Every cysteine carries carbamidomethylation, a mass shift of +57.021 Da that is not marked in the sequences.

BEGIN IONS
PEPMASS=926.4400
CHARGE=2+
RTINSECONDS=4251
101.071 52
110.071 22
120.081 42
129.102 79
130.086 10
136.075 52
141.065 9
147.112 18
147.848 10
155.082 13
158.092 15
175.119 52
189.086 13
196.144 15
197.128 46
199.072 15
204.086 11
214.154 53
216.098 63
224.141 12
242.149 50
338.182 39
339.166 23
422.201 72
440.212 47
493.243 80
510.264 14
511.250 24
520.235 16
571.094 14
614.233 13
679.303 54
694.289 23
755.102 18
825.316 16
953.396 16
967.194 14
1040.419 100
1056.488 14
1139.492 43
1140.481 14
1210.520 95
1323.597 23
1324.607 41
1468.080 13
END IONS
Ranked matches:
1) QLNTAIAVSQMSSGQCR via the M+1 peak	0.85
Mods: only the fixed ones
Elemental formula: C73H127N25O27S2
Theoretical neutral mass: 1849.8775 Da
Backbone bonds with an ion: 9 of 16
Neutral mass: 1850.865 Da (M+1 peak)
Stretches of unproven order: Q1-L2, N3-A5, Q10-M11, G14-C16
Identified fragments: 101.071 a1, 158.092 y1-NH3, 175.119 y1, 214.154 a2, 216.098 int(NT), 224.141 b2-H2O, 242.149 b2, 338.182 b3-H2O, 339.166 b3-NH3, 440.212 b4-NH3, 510.264 b5-H2O, 511.250 b5-NH3, 520.235 y4, 694.289 y6, 953.396 y8, 1040.419 y9, 1139.492 y10, 1210.520 y11, 1323.597 y12, 1324.607 y12 13C

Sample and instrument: Origin (species): Homo sapiens. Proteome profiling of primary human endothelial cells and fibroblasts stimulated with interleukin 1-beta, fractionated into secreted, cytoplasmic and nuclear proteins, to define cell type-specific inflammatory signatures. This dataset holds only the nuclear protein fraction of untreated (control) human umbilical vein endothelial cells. Recorded for this sample: strain: primary human umbilical vein endothelial cells (HUVEC); material: cells; extract: nuclear protein fraction; treatment: untreated control; method: Q Exactive, data-dependent label-free. enzyme=trypsin. Fragmentation method: HCD.